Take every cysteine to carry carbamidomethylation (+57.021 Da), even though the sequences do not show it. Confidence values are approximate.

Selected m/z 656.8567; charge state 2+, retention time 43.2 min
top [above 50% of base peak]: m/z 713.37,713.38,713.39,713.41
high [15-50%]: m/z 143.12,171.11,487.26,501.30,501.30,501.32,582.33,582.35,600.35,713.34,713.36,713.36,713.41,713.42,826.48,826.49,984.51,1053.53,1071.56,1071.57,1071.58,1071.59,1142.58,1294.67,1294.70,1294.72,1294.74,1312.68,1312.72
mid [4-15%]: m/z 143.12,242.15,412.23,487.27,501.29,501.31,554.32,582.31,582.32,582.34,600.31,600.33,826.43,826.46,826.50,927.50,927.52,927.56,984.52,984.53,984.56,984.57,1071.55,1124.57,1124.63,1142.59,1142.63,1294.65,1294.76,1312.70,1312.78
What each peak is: y7 713.38; b7-H2O 582.33; y5 501.30; b2 171.11; a2 143.12; y11 1071.57; b6 487.26; b12 1053.53; precursor 1312.70; b3 242.15; y12 1142.59; y10 984.53; y9 927.52; y8 826.46; b7 600.33
Best candidate: GIASGTIPDPGSLK - near certain
Mods: none
Chemical formula: C57H97N15O20
Mass error: -3.5 ppm
Share of listed intensity explained: 26%
Bonds covered: 8 of 13
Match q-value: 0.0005
Residues whose order the peaks leave open: G1-I2, P8-D9, P10-S12, L13-K14

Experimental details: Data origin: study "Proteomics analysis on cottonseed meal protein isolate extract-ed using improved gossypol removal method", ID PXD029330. Taxonomy: Gossypium hirsutum. Sample conditions: material: cottonseed meal protein isolate; treatment: gossypol removal (phosphoric acid in ethanol). Digestion was done with trypsin. What were the spectra measured on? TripleTOF 6600.